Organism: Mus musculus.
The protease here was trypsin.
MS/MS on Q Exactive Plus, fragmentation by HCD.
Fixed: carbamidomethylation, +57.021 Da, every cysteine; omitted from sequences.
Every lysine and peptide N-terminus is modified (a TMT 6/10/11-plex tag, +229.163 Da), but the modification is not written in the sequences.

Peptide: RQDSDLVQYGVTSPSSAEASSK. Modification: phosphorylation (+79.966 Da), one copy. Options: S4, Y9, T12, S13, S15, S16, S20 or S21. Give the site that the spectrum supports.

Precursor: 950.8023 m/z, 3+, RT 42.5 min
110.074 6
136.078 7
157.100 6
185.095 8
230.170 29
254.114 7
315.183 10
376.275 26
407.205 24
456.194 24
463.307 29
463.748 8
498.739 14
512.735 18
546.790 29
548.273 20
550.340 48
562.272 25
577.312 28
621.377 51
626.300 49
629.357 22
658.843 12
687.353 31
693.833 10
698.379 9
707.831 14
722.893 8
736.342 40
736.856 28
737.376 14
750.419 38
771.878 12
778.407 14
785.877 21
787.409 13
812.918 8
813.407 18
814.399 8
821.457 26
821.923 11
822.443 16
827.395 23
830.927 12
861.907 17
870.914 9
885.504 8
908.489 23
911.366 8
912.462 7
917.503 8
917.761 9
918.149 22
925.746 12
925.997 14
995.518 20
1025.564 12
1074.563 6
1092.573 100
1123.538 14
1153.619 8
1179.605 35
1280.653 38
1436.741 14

S4 is the site: RQDS(ph)DLVQYGVTSPSSAEASSK. The signal assigned to b5(2+) at 456.194, b7(2+) at 562.272 and b8(2+) at 626.300 is compatible with S4 and not with Y9. The modification must be on S4, not on T12, to fit b8(2+) at 626.300, b10(2+) at 736.342 and y11 at 1280.653. The signal assigned to b8(2+) at 626.300, b10(2+) at 736.342 and y11 at 1280.653 is compatible with S4 and not with S13.

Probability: 99%
Peaks accounted for: 136.078 imm(Y); 230.170 cleaved tag; 315.183 b3(2+); 376.275 y1; 407.205 b5-H3PO4(2+); 456.194 b5(2+); 463.307 y2; 463.748 b6-H3PO4(2+); 512.735 b6(2+); 546.790 y9(2+); 550.340 y3; 562.272 b7(2+); 577.312 b8-H3PO4(2+); 621.377 y4; 626.300 b8(2+); 629.357 b3; 658.843 b9-H3PO4(2+); 687.353 b10-H3PO4(2+); 698.379 b4-H3PO4; 707.831 b9(2+); 736.342 b10(2+); 750.419 y5; 785.877 b11(2+); 787.409 b12-H3PO4(2+); 813.407 b5-H3PO4; 821.457 y6; 827.395 b12-H2O(2+); 830.927 b13-H3PO4(2+); 870.914 b13-H2O(2+); 908.489 y7; 918.149 precursor-H3PO4(3+); 995.518 y8; 1025.564 b7-H3PO4; 1074.563 y9-H2O; 1092.573 y9; 1123.538 b7; 1153.619 b8-H3PO4; 1179.605 y10; 1280.653 y11; 1436.741 y13